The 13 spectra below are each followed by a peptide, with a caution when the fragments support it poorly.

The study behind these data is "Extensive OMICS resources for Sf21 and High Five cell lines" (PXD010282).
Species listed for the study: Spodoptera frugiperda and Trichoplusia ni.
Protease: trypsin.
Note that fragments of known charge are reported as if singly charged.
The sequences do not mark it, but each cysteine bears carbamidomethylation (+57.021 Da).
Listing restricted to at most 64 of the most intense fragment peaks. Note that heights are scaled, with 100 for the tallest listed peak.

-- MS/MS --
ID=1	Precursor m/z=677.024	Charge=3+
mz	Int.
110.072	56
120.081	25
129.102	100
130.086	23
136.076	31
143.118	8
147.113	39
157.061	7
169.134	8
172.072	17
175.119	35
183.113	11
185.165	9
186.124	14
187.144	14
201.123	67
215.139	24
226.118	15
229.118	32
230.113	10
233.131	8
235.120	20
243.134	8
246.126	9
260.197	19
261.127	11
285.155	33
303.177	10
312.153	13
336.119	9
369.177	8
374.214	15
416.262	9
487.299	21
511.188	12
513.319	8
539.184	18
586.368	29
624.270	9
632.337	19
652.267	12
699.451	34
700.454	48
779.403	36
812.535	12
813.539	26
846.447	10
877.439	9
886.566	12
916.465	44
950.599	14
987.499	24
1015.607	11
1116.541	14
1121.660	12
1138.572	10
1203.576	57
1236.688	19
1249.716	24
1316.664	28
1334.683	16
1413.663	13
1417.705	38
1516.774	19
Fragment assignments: 147.113 [y1 +K]; 260.197 [y2 +L]; 187.144 [y3++ +I]; 886.566 [y8]; 1015.607 [y9 +E]; 1249.716 [y11 +PH]; 1413.663 [b13]; 129.102 [y1-H2O]; 130.086 [y1-NH3]; 110.072 [imm H]; 136.076 [imm Y]
Assignment: SDKYDGLPHESLALEILK picked at isotope +1 (likely)
Neutral mass: 2028.050 Da (M+1 peak)

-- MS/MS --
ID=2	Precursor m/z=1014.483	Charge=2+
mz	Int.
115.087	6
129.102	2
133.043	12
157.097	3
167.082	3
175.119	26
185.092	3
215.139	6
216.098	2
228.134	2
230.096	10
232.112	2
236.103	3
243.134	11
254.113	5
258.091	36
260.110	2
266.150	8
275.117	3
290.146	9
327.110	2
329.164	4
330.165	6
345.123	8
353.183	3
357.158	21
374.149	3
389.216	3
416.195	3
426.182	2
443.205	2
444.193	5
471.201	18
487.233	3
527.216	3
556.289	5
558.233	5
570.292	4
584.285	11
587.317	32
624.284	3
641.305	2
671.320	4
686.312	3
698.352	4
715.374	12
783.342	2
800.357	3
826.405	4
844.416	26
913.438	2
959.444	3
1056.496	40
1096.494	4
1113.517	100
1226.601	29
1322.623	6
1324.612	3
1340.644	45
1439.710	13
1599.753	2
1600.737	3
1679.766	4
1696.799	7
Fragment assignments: 175.119 [y1 +R]; 290.146 [y2 +D]; 389.216 [y3 +V]; 587.317 [y5 +PT]; 715.374 [y6 +Q]; 844.416 [y7 +E]; 959.444 [y8 +D]; 1056.496 [y9 +P]; 1113.517 [y10 +G]; 1226.601 [y11 +L]; 1340.644 [y12 +N]; 1439.710 [y13 +V]; 1599.753 [y14 +C]; 1696.799 [y15 +P]; 243.134 [b2 +IE]; 330.165 [b3 +S]; 686.312 [b6 +PCV]; 800.357 [b7 +N]; 913.438 [b8 +L]; 570.292 [y5-NH3]; 698.352 [y6-NH3]; 826.405 [y7-H2O]; 1096.494 [y10-NH3]; 1322.623 [y12-H2O]; 1679.766 [y15-NH3]; 215.139 [a2]; 157.097 [internal-SP-CO]; 167.082 [internal-SP-H2O]; 185.092 [internal-SP]; 228.134 [internal-NL]; 230.096 [internal-PC-CO]; 258.091 [internal-PC]; 327.110 [internal-SPC-H2O]; 345.123 [internal-SPC]; 357.158 [internal-PCV]; 374.149 [internal-CVN]; 444.193 [internal-SPCV]; 471.201 [internal-PCVN]; 487.233 [internal-CVNL]; 584.285 [internal-PCVNL]; 641.305 [internal-PCVNLG]; 133.043 [imm C(cam)]
Assignment: IESPCVNLGPDEQPTVDR picked at isotope +2 (confident)
Elemental formula: C84H136N24O32S
Neutral mass: 2026.951 Da (M+2 peak)

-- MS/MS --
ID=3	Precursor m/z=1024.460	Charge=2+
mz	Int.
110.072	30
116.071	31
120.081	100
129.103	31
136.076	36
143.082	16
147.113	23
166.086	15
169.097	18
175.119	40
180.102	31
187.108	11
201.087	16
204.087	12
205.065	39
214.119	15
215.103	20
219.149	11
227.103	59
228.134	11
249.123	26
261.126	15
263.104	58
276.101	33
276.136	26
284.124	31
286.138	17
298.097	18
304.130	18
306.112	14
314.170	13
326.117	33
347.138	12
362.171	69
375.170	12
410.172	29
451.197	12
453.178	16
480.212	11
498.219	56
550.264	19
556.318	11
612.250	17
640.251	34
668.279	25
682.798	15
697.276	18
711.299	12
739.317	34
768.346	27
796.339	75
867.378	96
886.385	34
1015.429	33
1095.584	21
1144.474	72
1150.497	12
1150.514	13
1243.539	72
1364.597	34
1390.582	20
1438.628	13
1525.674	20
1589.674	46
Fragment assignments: 116.071 [y1 +P]; 298.097 [b2 +HC]; 668.279 [b5 +LEQ]; 739.317 [b6 +A]; 886.385 [b7 +F]; 1015.429 [b8 +E]; 1144.474 [b9 +E]; 1243.539 [b10 +V]; 1390.582 [b11 +M[Oxidation]]; 1589.674 [b13 +QA]; 227.103 [y2-H2O]; 1525.674 [b13-CH4SO]; 214.119 [internal-AAA]; 347.138 [internal-M[Oxidation]QA]; 375.170 [internal-VM[Oxidation]Q]; 110.072 [imm H]; 120.081 [imm F]
Assignment: HCLEQAFEEVM[Oxidation]QAAAAEP picked at isotope +1 (probable)
Elemental formula: C86H131N23O31S2
Protein match: PAN2-PAN3 deadenylation complex subunit PAN3 (LOC118277554, A0A2H1V790)
Neutral mass: 2046.905 Da (M+1 peak)

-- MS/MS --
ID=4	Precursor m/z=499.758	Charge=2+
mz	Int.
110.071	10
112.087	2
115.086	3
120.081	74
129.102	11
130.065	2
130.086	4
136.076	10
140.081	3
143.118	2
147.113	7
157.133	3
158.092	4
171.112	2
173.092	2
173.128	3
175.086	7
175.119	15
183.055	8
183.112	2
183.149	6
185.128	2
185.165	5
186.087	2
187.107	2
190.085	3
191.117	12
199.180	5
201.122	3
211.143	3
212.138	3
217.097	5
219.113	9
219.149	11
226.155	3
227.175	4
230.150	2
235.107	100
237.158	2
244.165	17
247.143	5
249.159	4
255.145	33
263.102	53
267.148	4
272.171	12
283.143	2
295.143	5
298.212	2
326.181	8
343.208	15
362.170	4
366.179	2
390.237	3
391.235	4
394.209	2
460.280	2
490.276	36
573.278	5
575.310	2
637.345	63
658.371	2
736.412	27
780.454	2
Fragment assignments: 175.119 [y1 +R]; 272.171 [y2 +P]; 343.208 [y3 +A]; 490.276 [y4 +F]; 637.345 [y5 +F]; 736.412 [y6 +V]; 263.102 [b2 +DF]; 362.170 [b3 +V]; 158.092 [y1-NH3]; 255.145 [y2-NH3]; 326.181 [y3-NH3]; 235.107 [a2]; 191.117 [internal-FA-CO]; 219.113 [internal-FA]; 219.149 [internal-FV-CO]; 247.143 [internal-FV]; 267.148 [internal-FF-CO]; 295.143 [internal-FF]; 366.179 [internal-FFA]; 394.209 [internal-FVF]; 112.087 [imm R-NH3]; 120.081 [imm F]
Assignment: DFVFFAPR (confident)
Elemental formula: C50H67N11O11
Neutral mass: 997.501 Da

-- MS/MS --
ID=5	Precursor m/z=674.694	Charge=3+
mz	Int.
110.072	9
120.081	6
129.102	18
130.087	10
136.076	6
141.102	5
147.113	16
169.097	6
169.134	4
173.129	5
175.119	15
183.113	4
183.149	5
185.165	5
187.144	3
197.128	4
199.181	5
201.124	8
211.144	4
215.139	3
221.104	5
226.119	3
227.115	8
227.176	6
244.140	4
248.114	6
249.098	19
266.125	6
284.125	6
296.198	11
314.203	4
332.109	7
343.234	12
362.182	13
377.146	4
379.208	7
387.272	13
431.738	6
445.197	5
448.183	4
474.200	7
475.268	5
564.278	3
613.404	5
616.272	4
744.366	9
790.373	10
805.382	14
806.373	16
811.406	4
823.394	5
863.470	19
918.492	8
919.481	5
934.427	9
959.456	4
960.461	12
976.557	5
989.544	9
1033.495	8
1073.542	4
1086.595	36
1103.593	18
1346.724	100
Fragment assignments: 147.113 [y1 +K]; 343.234 [y3 +PV]; 613.404 [y6 +AAK]; 989.544 [y9 +ADW[Trp->Kynurenin]]; 1086.595 [y10 +P]; 266.125 [b2 +QH]; 379.208 [b3 +L]; 823.394 [b7]; 129.102 [y1-H2O]; 130.087 [y1-NH3]; 248.114 [b2-H2O]; 249.098 [b2-NH3]; 362.182 [b3-NH3]; 475.268 [b4-NH3]; 805.382 [b7-H2O]; 806.373 [b7-NH3]; 284.125 [internal-PAD]; 332.109 [internal-SED]; 377.146 [internal-ADW[Trp->Kynurenin]]; 448.183 [internal-ADW[Trp->Kynurenin]A]; 474.200 [internal-PADW[Trp->Kynurenin]]; 616.272 [internal-PADW[Trp->Kynurenin]AA]; 110.072 [imm H]
Assignment: QHLLSEDLPADW[Trp->Kynurenin]AAKPVK (probable)
Elemental formula: C91H144N24O28
Neutral mass: 2021.060 Da

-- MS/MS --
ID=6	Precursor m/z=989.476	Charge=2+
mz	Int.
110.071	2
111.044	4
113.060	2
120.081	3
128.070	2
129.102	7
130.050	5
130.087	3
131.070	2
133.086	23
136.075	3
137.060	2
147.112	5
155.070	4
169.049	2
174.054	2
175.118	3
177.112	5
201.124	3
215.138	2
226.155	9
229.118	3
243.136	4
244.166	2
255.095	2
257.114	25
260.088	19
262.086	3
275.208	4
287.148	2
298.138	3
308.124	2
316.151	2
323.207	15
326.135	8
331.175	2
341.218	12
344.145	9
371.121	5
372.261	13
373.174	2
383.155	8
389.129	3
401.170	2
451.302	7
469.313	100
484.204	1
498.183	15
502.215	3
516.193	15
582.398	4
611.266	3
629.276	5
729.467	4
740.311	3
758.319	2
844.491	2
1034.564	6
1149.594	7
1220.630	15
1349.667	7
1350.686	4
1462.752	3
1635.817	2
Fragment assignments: 147.112 [y1 +K]; 244.166 [y2 +P]; 341.218 [y3 +P]; 469.313 [y4 +K]; 844.491 [y7 +FEV]; 229.118 [b2 +EV]; 129.102 [y1-H2O]; 130.087 [y1-NH3]; 226.155 [y2-H2O]; 323.207 [y3-H2O]; 451.302 [y4-H2O]; 201.124 [a2]; 120.081 [imm F]
Assignment: EVKSENSDDEFEVKPPK picked at isotope +1 (likely)
Neutral mass: 1976.937 Da (M+1 peak)

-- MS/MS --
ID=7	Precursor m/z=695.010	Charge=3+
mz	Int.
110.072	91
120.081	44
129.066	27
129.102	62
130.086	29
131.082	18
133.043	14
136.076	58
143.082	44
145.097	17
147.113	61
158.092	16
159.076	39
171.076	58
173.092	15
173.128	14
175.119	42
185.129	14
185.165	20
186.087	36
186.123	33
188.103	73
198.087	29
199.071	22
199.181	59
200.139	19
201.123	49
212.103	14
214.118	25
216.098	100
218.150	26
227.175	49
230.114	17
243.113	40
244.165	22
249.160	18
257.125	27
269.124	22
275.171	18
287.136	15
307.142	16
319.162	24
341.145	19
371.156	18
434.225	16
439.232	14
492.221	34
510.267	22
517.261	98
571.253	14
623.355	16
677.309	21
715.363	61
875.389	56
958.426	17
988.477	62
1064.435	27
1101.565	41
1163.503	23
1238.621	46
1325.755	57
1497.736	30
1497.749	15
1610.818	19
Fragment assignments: 147.113 [y1 +K]; 319.162 [y3 +GD]; 517.261 [y5 +PT]; 715.363 [y7 +PT]; 875.389 [y8 +C]; 988.477 [y9 +I]; 1101.565 [y10 +L]; 1238.621 [y11 +H]; 1497.736 [y14 +AST]; 1610.818 [y15 +L]; 216.098 [b2 +NT]; 287.136 [b3 +A]; 129.102 [y1-H2O]; 130.086 [y1-NH3]; 198.087 [b2-H2O]; 199.071 [b2-NH3]; 269.124 [b3-H2O]; 188.103 [a2]; 131.082 [internal-AS-CO]; 145.097 [internal-TA-CO]; 159.076 [internal-AS]; 173.092 [internal-TA]; 185.129 [internal-AL]; 199.181 [internal-LI-CO]; 227.175 [internal-LI]; 371.156 [internal-PTGD]; 439.232 [internal-STHL]; 110.072 [imm H]; 133.043 [imm C(cam)]
Assignment: NTAN[Deamidated]ALASTHLICPTPTGDK (probable)
Elemental formula: C87H143N25O32S
Neutral mass: 2082.008 Da

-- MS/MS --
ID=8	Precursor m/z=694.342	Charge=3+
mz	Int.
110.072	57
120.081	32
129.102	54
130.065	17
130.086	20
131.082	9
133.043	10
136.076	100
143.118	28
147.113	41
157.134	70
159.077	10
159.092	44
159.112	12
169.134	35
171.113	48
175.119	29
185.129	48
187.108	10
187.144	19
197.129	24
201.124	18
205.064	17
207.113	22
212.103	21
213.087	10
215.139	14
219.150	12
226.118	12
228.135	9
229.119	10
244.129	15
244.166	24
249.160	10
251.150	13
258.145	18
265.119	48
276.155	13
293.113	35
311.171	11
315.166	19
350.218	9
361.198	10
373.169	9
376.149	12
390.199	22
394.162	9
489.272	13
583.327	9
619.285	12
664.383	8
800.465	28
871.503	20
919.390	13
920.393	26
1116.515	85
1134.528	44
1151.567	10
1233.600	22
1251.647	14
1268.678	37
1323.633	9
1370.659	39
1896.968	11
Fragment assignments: 147.113 [y1 +K]; 244.166 [y2 +P]; 800.465 [y7]; 871.503 [y8 +A]; 1268.678 [y11 +PNW]; 293.113 [b2 +YE]; 394.162 [b3 +T]; 129.102 [y1-H2O]; 130.086 [y1-NH3]; 583.327 [y5-NH3]; 1251.647 [y11-NH3]; 376.149 [b3-H2O]; 265.119 [a2]; 315.166 [internal-SLN]; 136.076 [imm Y]; 159.092 [imm W]
Assignment: YETLM[Oxidation]GTPNWASLNNKPK picked at isotope +1 (probable)
Elemental formula: C92H142N24O29S
Neutral mass: 2080.004 Da (M+1 peak)

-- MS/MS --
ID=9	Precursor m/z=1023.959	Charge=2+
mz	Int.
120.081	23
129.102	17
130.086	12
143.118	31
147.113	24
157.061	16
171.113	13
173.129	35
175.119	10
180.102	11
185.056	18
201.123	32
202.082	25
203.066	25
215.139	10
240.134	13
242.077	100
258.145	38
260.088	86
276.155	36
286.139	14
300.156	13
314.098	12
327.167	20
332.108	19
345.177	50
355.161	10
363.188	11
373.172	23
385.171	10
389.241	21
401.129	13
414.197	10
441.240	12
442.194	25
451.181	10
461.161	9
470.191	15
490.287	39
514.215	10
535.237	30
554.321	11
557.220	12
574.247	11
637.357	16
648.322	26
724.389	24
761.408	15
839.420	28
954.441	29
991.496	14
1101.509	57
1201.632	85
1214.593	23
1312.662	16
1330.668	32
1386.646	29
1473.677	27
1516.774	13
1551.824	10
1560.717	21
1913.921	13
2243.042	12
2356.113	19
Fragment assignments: 147.113 [y1 +K]; 276.155 [y2 +E]; 389.241 [y3 +I]; 490.287 [y4 +T]; 637.357 [y5 +F]; 724.389 [y6 +S]; 839.420 [y7 +D]; 954.441 [y8 +D]; 1101.509 [y9 +F]; 1214.593 [y10 +I]; 1386.646 [y12 +GD]; 1473.677 [y13 +S]; 1560.717 [y14 +S]; 203.066 [b2 +N[Deamidated]S]; 260.088 [b3 +G]; 373.172 [b4 +I]; 574.247 [b6 +NS]; 129.102 [y1-H2O]; 130.086 [y1-NH3]; 258.145 [y2-H2O]; 185.056 [b2-H2O]; 242.077 [b3-H2O]; 355.161 [b4-H2O]; 470.191 [b5-NH3]; 557.220 [b6-NH3]; 345.177 [a4]; 143.118 [internal-GI-CO]; 171.113 [internal-GI]; 202.082 [internal-NS]; 215.139 [internal-TI]; 286.139 [internal-GDI]; 451.181 [internal-DSFT]; 120.081 [imm F]
Assignment: N[Deamidated]SGINSSGDIFDDSFTIEK (possible); or N[Deamidated]SGINSSGDIFDDSFTLEK (possible)
Neutral mass: 2045.903 Da

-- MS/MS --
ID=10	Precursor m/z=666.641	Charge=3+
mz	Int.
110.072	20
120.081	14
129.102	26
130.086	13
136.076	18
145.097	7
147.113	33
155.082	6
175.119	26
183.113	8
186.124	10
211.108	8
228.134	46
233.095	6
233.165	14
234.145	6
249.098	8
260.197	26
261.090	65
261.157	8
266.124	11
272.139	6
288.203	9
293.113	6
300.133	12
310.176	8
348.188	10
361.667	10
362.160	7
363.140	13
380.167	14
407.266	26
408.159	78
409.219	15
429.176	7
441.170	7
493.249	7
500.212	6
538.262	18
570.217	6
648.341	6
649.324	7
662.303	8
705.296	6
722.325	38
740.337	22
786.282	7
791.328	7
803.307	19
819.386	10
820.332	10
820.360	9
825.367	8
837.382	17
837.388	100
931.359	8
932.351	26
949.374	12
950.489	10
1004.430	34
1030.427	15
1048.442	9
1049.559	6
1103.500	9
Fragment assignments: 175.119 [y1 +R]; 409.219 [y3 +AY]; 538.262 [y4 +E]; 740.337 [y5 +W[Oxidation]]; 837.388 [y6 +P]; 266.124 [b2 +QH]; 380.167 [b3 +N]; 820.332 [b7]; 949.374 [b8 +E]; 1048.442 [b9 +V]; 722.325 [y5-H2O]; 361.667 [y5-H2O++]; 820.360 [y6-NH3]; 249.098 [b2-NH3]; 362.160 [b3-H2O]; 363.140 [b3-NH3]; 803.307 [b7-NH3]; 931.359 [b8-H2O]; 932.351 [b8-NH3]; 1030.427 [b9-H2O]; 272.139 [internal-PW[Oxidation]-CO]; 300.133 [internal-PW[Oxidation]]; 429.176 [internal-PW[Oxidation]E]; 441.170 [internal-PNND]; 500.212 [internal-PW[Oxidation]EA]; 570.217 [internal-PNNDE]; 110.072 [imm H]; 136.076 [imm Y]
Assignment: QHNPNNDEVIPW[Oxidation]EAYR (likely)
Neutral mass: 1996.901 Da

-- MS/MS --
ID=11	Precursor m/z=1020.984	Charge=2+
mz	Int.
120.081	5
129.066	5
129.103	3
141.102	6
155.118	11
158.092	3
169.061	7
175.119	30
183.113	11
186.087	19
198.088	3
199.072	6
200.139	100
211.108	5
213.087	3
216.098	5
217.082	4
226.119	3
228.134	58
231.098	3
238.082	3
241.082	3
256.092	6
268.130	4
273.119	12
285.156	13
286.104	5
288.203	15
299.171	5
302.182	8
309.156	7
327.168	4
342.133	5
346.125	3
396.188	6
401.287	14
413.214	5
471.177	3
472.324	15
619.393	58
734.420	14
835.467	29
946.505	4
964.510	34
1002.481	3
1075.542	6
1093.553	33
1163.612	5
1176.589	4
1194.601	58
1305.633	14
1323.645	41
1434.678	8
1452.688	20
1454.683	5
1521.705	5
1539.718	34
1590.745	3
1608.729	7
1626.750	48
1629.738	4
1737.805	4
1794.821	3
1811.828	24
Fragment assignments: 175.119 [y1 +R]; 288.203 [y2 +L]; 401.287 [y3 +L]; 472.324 [y4 +A]; 619.393 [y5 +F]; 734.420 [y6 +D]; 835.467 [y7 +T]; 964.510 [y8 +E]; 1093.553 [y9 +E]; 1194.601 [y10 +T]; 1323.645 [y11 +E]; 1452.688 [y12 +E]; 1539.718 [y13 +S]; 1626.750 [y14 +S]; 1811.828 [y16 +GQ]; 228.134 [b2 +NI]; 285.156 [b3 +G]; 413.214 [b4 +Q]; 158.092 [y1-NH3]; 946.505 [y8-H2O]; 1075.542 [y9-H2O]; 1176.589 [y10-H2O]; 1305.633 [y11-H2O]; 1434.678 [y12-H2O]; 1521.705 [y13-H2O]; 1608.729 [y14-H2O]; 211.108 [b2-NH3]; 268.130 [b3-NH3]; 396.188 [b4-NH3]; 200.139 [a2]; 186.087 [internal-GQ]; 198.088 [internal-QS-H2O]; 199.072 [internal-SE-H2O]; 213.087 [internal-ET-H2O]; 216.098 [internal-QS]; 217.082 [internal-SE]; 231.098 [internal-ET]; 273.119 [internal-GQS]; 299.171 [internal-IGQ]; 346.125 [internal-SEE]; 120.081 [imm F]
Assignment: NIGQSSEETEETDFALLR picked at isotope +2 (confident)
Elemental formula: C85H135N23O35
Neutral mass: 2039.953 Da (M+2 peak)

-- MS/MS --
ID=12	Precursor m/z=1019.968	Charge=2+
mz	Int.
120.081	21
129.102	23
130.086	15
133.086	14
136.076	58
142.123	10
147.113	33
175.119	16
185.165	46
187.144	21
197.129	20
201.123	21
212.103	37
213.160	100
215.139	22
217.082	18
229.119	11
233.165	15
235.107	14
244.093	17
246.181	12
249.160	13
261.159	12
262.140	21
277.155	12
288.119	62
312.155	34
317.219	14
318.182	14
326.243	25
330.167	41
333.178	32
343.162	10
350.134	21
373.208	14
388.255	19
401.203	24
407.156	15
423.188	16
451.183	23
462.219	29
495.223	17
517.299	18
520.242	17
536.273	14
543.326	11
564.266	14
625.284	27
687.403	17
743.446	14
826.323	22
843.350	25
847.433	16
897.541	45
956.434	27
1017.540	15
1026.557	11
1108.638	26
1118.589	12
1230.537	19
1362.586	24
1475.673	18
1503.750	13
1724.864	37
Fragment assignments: 147.113 [y1 +K]; 262.140 [y2 +D]; 333.178 [y3 +A]; 462.219 [y4 +E]; 625.284 [y5 +Y]; 843.350 [y6 +W[Dioxidation]]; 956.434 [y7 +L]; 1362.586 [y10 +DQY]; 1475.673 [y11 +L]; 215.139 [b2 +IT]; 330.167 [b3 +D]; 401.203 [b4 +A]; 564.266 [b5 +Y]; 129.102 [y1-H2O]; 130.086 [y1-NH3]; 826.323 [y6-NH3]; 1230.537 [y9-NH3]; 197.129 [b2-H2O]; 312.155 [b3-H2O]; 187.144 [a2]; 373.208 [a4]; 536.273 [a5]; 288.119 [internal-TDA]; 350.134 [internal-DAY]; 407.156 [internal-DQY]; 451.183 [internal-TDAY]; 495.223 [internal-YLW[Dioxidation]]; 520.242 [internal-YLDQ]; 136.076 [imm Y]
Assignment: ITDAYLDQYLW[Dioxidation]YEADK (probable)
Elemental formula: C94H131N19O32
Neutral mass: 2037.921 Da

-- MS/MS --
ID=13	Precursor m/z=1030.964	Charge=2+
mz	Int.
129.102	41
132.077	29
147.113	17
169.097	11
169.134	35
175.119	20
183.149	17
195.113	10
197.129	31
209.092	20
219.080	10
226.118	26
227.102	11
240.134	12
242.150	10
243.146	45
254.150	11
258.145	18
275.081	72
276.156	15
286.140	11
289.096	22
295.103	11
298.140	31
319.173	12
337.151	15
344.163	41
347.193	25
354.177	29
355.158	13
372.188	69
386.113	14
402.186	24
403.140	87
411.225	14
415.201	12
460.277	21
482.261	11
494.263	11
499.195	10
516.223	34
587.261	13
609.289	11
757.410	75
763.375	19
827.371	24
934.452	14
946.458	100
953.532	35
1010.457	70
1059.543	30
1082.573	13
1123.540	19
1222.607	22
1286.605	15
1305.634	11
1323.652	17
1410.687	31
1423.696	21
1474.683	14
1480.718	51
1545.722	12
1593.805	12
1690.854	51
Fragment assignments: 175.119 [y1 +R]; 1010.457 [y9]; 1123.540 [y10 +L]; 1286.605 [y11 +Y]; 1474.683 [y13 +ST]; 1545.722 [y14 +A]; 275.081 [b2 +NC]; 403.140 [b3 +Q]; 516.223 [b4 +L]; 587.261 [b5 +A]; 946.458 [y9-CH4SO]; 1059.543 [y10-CH4SO]; 1222.607 [y11-CH4SO]; 1323.652 [y12-CH4SO]; 1410.687 [y13-CH4SO]; 386.113 [b3-NH3]; 499.195 [b4-NH3]; 286.140 [internal-PST]
Assignment: NCQLASTYLPSTSQTM[Oxidation]SR (probable)
Elemental formula: C83H137N25O32S2
Neutral mass: 2059.913 Da